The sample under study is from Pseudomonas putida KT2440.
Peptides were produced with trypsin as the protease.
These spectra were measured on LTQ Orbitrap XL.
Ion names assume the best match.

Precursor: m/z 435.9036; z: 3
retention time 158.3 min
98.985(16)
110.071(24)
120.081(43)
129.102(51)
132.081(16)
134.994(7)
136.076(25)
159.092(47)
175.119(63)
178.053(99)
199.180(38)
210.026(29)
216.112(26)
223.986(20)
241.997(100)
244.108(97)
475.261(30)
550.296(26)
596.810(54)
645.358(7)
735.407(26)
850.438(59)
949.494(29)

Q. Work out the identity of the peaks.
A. [(175.119, "y1"), (550.296, "y4"), (735.407, "y6"), (850.438, "y7"), (949.494, "y8"), (475.261, "y8++"), (596.810, "y10++"), (216.112, "int(GW-CO)"), (244.108, "int(GW)"), (120.081, "immonium F"), (159.092, "immonium W")]

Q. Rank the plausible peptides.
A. LGWVDGKDFLR, 99%